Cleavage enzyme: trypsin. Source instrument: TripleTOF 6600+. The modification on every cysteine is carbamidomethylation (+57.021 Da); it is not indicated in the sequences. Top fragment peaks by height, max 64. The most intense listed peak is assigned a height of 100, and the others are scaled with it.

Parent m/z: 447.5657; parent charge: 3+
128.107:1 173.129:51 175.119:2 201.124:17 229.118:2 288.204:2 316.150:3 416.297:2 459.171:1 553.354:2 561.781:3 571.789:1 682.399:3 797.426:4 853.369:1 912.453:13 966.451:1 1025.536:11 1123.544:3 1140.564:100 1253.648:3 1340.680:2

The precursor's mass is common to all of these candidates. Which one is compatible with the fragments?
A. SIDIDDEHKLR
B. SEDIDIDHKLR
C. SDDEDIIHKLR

A, which is SIDIDDEHKLR. Per candidate, the matched b and y ions number 12 for A, 5 for B and 5 for C.

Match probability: 0.99
Ions assigned:
  175.119 y1
  288.204 y2
  416.297 y3
  553.354 y4
  682.399 y5
  797.426 y6
  912.453 y7
  1025.536 y8
  1140.564 y9
  1253.648 y10
  201.124 b2
  316.150 b3
  1123.544 y9-NH3
  561.781 y9-H2O++
  173.129 a2
  1340.680 precursor
  229.118 ID internal
  459.171 DIDD internal